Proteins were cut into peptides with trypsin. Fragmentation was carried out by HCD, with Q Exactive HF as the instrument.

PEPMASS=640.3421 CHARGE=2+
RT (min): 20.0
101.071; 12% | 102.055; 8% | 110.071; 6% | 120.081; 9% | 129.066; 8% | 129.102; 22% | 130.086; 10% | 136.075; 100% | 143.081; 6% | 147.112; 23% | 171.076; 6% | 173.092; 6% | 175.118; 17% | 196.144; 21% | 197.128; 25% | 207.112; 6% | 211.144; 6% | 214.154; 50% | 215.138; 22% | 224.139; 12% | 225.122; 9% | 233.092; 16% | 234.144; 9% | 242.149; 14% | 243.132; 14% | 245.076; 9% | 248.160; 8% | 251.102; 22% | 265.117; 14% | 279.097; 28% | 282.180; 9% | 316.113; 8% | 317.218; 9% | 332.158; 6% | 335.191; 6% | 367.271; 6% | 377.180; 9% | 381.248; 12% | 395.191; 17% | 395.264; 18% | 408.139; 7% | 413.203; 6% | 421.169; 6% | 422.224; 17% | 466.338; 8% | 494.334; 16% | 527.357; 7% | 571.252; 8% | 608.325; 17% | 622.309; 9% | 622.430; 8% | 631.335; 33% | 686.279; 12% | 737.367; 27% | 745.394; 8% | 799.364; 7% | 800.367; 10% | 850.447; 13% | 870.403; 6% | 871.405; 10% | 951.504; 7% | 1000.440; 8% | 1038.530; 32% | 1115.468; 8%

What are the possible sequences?
QISTLESVSTSK (0.99)

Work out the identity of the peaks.
a1 at 101.071; E immonium at 102.055; y1-H2O at 129.102; y1-NH3 at 130.086; y1 at 147.112; a2 at 214.154; b2-H2O at 224.139; b2-NH3 at 225.122; y2 at 234.144; b2 at 242.149; y3 at 335.191; b4-NH3 at 413.203; y4 at 422.224; y6 at 608.325; p-H2O++ at 631.335; y7 at 737.367; y8 at 850.447; y9 at 951.504; y10 at 1038.530

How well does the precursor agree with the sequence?
Error in ppm: +2.3 (calculated m/z 640.3406).

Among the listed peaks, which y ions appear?
y1, y2, y3, y4, y6, y7, y8, y9 and y10.

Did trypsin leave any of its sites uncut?
Missed cleavages: none.